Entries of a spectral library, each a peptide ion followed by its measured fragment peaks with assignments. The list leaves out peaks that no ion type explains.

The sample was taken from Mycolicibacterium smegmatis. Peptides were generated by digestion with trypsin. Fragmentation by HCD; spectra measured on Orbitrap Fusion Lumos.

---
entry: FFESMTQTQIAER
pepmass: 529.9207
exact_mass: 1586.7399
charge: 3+
moz: [175.118, 212.102, 230.112, 267.148, 277.117, 295.143, 304.160, 364.148, 375.197, 424.185, 464.743, 488.280, 511.215, 598.326, 599.312, 616.338, 624.244, 642.254, 717.384, 725.292, 827.430, 828.420, 845.442, 928.477, 946.490]
ab: [35, 12, 24, 94, 11, 35, 11, 10, 79, 10, 18, 100, 14, 9, 16, 58, 9, 11, 68, 7, 14, 12, 15, 14, 8]
label: ["y1", "TQ-H2O internal", "TQ internal", "a2", "FE internal", "b2", "y2", "FES internal", "y3", "b3", "y8-H2O 2+", "y4", "b4", "y5-H2O", "y5-NH3", "y5", "b5-H2O", "b5", "y6", "b6-H2O", "y7-H2O", "y7-NH3", "y7", "y8-H2O", "y8"]
Conf.: 99%

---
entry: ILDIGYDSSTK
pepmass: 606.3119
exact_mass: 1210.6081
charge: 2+
moz: [129.102, 130.086, 136.075, 147.112, 199.180, 201.122, 227.174, 229.117, 335.191, 336.118, 342.201, 422.223, 537.249, 700.315, 739.322, 757.334, 870.417, 985.445, 1098.527]
ab: [11, 3, 6, 5, 100, 11, 41, 6, 4, 4, 58, 13, 8, 10, 4, 79, 27, 81, 17]
label: ["y1-H2O", "y1-NH3", "Y immonium", "y1", "a2", "LD-CO internal", "b2", "LD internal", "y3", "GYD internal", "b3", "y4", "y5", "y6", "y7-H2O", "y7", "y8", "y9", "y10"]
Conf.: 99%

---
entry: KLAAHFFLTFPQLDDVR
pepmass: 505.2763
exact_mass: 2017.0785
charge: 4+
moz: [175.117, 209.102, 226.117, 274.186, 389.212, 421.720, 464.771, 579.825, 588.829, 617.322, 728.354, 1029.580]
ab: [11, 11, 29, 100, 16, 19, 12, 23, 30, 71, 26, 13]
label: ["y1", "AH internal", "PQ internal", "y2", "y3", "y7 2+", "b8 2+", "b10-H2O 2+", "b10 2+", "y5", "y6-NH3", "b9"]
Conf.: 99%